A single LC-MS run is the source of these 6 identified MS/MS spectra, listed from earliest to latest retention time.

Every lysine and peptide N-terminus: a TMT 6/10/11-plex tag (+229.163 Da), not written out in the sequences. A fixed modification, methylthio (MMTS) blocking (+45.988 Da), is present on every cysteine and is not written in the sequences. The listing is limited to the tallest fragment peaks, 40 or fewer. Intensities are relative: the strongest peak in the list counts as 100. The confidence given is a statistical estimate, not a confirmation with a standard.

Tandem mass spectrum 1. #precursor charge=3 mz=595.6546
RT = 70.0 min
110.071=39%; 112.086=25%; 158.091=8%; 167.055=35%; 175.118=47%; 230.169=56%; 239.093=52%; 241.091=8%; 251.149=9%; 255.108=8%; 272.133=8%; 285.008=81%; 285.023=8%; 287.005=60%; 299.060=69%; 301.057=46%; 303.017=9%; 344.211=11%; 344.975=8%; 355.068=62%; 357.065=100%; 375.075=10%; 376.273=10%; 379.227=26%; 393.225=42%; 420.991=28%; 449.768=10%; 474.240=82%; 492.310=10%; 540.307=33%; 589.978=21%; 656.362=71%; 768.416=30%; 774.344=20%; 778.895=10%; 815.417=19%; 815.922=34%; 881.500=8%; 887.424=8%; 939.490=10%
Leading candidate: NGRVEIIANDQGNR
Estimated probability: 90%
Elemental formula: C70[13C]4H126N25[15N]O25
Calculated monoisotopic mass: 1783.9492 Da
Precursor mass error: -4.0 ppm
Backbone bonds with an ion: 6 of 13
Explained peaks: R-NH3 immonium 112.09, y1-NH3 158.09, y1 175.12, cleaved tag 230.17, y2-NH3 272.13, b1 344.21, b5++ 393.23, b6++ 449.77, y4 474.24, b3-NH3 540.31, precursor-NH3+++ 589.98, b10++ 656.36, b5-NH3 768.42, y7 774.34, b6-NH3 881.50, y8 887.42

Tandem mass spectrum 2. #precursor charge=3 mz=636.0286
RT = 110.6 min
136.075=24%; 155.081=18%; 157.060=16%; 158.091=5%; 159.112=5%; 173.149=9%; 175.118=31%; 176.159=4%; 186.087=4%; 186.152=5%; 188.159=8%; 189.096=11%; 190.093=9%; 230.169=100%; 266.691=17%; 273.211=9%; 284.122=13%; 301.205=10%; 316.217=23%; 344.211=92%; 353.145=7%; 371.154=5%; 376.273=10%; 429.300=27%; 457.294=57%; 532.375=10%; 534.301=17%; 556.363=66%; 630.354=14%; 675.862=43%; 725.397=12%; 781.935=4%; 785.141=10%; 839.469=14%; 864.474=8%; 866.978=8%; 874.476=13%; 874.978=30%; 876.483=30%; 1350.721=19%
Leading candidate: NLVPGESVYGEKR
Estimated probability: 99%
Elemental formula: C79[13C]8H142N20[15N]2O25
Calculated monoisotopic mass: 1905.0726 Da
Precursor mass error: -4.5 ppm
Backbone bonds with an ion: 6 of 12
Explained peaks: Y immonium 136.08, int. PG 155.08, y1-NH3 158.09, y1 175.12, cleaved tag 230.17, y2++ 266.69, int. PGE 284.12, a1 316.22, b1 344.21, int. PGES 371.15, a2 429.30, b2 457.29, y2 532.38, y7++ 534.30, b3 556.36, precursor-NH3+++ 630.35, y10++ 675.86, y11++ 725.40, y12++ 781.94, y5-NH3 864.47, y10 1350.72

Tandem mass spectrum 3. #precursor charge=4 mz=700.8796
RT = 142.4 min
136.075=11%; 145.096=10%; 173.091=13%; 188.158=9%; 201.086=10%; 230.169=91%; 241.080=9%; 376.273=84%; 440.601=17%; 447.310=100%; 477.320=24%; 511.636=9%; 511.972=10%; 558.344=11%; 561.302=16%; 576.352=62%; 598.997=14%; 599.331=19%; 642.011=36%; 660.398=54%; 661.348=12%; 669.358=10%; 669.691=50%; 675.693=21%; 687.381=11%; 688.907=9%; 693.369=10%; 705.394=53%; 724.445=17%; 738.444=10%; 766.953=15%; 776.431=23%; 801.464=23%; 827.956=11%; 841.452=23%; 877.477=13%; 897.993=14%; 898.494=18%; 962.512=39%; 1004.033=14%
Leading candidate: KKMEDGVGCLETAEEAK
Estimated probability: 99%
Elemental formula: C108[13C]16H210N24[15N]4O37S3
Calculated monoisotopic mass: 2799.4992 Da
Precursor mass error: -3.5 ppm
Backbone bonds with an ion: 12 of 16
Explained peaks: int. TA-CO 145.10, int. TA 173.09, int. AE 201.09, cleaved tag 230.17, y1 376.27, b5+++ 440.60, y2 447.31, b8+++ 511.64, b8+++ iso1 511.97, y3-H2O 558.34, b9+++ 561.30, y3 576.35, b10+++ 599.00, b10+++ iso1 599.33, b11+++ 642.01, b5++ 660.40, b12+++ 675.69, y4-H2O 687.38, b6++ 688.91, y4 705.39, b7++ 738.44, b8++ 766.95, y5 776.43, b9++ 841.45, y6 877.48, b10++ 897.99, b10++ iso1 898.49, b11++ 962.51, b12-H2O++ 1004.03

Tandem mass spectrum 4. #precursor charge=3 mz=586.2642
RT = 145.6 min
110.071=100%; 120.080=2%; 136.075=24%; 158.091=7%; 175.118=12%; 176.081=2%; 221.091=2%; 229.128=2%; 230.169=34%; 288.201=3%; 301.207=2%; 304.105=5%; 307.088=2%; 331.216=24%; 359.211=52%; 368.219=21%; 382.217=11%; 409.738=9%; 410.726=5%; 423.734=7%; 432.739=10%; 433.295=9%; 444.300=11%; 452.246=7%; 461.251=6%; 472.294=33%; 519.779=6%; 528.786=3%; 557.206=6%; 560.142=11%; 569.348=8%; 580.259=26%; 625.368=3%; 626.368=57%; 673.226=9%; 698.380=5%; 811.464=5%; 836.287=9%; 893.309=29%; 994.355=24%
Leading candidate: ELPGHTGYLSCCR
Estimated probability: 99%
Elemental formula: C70[13C]4H118N19[15N]O21S4
Calculated monoisotopic mass: 1755.7768 Da
Precursor mass error: -3.4 ppm
Backbone bonds with an ion: 10 of 12
Explained peaks: H immonium 110.07, Y immonium 136.08, y1-NH3 158.09, y1 175.12, int. GY 221.09, cleaved tag 230.17, y2-NH3 307.09, a1 331.22, b1 359.21, b5++ 382.22, b6-H2O++ 423.73, b6++ 432.74, a2 444.30, b7-H2O++ 452.25, b7++ 461.25, b2 472.29, y9-H2O++ 557.21, y4 560.14, b3 569.35, precursor-H2O+++ 580.26, b4 626.37, y5 673.23, y6 836.29, y7 893.31, y8 994.36

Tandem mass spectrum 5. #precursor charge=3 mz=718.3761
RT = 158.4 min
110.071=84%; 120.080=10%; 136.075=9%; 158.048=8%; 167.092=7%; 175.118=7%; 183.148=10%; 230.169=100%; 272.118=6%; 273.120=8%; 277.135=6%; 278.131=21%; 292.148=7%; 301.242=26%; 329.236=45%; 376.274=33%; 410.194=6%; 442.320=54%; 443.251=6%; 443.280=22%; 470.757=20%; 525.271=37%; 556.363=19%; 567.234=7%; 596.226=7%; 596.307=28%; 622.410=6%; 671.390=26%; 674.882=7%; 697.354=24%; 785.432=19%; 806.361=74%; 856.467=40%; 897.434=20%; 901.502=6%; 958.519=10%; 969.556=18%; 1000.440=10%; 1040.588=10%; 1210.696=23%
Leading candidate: VNIDGGAIALGHPLGASGCR
Estimated probability: 99%
Elemental formula: C88[13C]4H154N27[15N]O27S2
Calculated monoisotopic mass: 2152.1084 Da
Precursor mass error: -0.9 ppm
Backbone bonds with an ion: 13 of 19
Explained peaks: H immonium 110.07, y1 175.12, cleaved tag 230.17, int. GASG 273.12, a1 301.24, b1 329.24, b2 443.28, b3 556.36, y6 596.23, b4 671.39, b6 785.43, y8 806.36, b7 856.47, b8 969.56, y10 1000.44, b9 1040.59, b11 1210.70

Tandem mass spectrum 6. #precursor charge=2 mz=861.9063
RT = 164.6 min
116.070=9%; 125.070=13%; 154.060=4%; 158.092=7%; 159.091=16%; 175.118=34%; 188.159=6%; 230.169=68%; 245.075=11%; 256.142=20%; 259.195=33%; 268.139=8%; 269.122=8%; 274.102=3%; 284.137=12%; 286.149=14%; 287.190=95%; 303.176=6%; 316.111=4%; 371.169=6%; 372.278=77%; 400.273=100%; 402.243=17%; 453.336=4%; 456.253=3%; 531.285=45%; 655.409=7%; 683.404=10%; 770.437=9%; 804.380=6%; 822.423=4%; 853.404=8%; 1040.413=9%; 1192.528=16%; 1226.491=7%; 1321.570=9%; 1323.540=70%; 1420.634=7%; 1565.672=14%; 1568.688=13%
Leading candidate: GLPWSCSADEVQR
Estimated probability: 99%
Elemental formula: C70[13C]4H116N19[15N]O23S2
Calculated monoisotopic mass: 1721.8068 Da
Precursor mass error: -5.1 ppm
Backbone bonds with an ion: 10 of 12
Explained peaks: y1-NH3 158.09, W immonium 159.09, y1 175.12, cleaved tag 230.17, int. DE 245.08, int. PW-CO 256.14, a1 259.20, int. SAD 274.10, int. PW 284.14, y2-NH3 286.15, b1 287.19, y2 303.18, int. ADE 316.11, int. PWS 371.17, a2 372.28, b2 400.27, y3 402.24, y4 531.29, a4 655.41, b4 683.40, b5 770.44, y7 804.38, y9 1040.41, b9 1192.53, y10 1226.49, b10 1321.57, y11 1323.54, b11 1420.63

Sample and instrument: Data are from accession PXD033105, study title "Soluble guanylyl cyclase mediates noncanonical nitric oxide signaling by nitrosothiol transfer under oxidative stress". The study's record names Mus musculus and Rattus norvegicus. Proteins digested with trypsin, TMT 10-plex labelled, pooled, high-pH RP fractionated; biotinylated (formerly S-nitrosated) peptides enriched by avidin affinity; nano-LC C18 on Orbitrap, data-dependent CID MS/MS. Enzyme used for proteolysis: trypsin. Data were collected on Q Exactive HF.